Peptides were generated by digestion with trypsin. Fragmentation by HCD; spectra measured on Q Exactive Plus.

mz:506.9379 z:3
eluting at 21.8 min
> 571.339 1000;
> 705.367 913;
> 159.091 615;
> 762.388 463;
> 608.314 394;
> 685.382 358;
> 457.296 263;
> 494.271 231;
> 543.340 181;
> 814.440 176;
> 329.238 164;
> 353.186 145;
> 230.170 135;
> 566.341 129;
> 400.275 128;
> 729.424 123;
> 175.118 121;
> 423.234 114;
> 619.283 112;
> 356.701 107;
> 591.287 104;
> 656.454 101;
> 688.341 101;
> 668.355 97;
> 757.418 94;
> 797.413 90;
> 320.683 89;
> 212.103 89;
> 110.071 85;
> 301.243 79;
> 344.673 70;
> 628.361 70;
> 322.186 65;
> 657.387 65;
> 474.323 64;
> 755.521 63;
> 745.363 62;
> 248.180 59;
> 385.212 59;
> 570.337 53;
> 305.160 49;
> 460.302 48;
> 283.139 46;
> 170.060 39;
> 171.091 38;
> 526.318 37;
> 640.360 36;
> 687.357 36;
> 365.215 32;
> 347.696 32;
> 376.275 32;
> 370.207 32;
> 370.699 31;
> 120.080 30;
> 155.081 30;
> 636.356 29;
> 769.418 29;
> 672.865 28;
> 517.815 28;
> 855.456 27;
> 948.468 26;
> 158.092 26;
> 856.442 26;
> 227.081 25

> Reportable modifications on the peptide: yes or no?
Yes, this peptide carries a TMT 6/10/11-plex tag on the N-terminus.

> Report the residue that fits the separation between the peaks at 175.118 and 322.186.
The residue mass of phenylalanine (F) is 147.068, which matches the gap of 147.068.

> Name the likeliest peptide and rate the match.
1) (+229.16)-VAGNWGPNATFR (99%)

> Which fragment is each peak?
immonium F (120.08); internal GP (155.08); y1-NH3 (158.09); immonium W (159.09); y1 (175.12); internal PN (212.10); cleaved tag (230.17); internal PNA (283.14); a1 (301.24); y2-NH3 (305.16); y2 (322.19); b1 (329.24); y6-NH3^2 (344.67); y6^2 (353.19); b2 (400.28); y3 (423.23); b3 (457.30); y4 (494.27); a4 (543.34); b4 (571.34); y5-NH3 (591.29); y5 (608.31); y6-H2O (687.36); y6-NH3 (688.34); y6 (705.37); a5 (729.42); y7-NH3 (745.36); b5 (757.42); y7 (762.39); b6-NH3 (797.41); b6 (814.44); y8 (948.47)

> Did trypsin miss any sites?
Missed cleavages: none.

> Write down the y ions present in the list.
y1, y2, y3, y4, y5, y6, y7 and y8.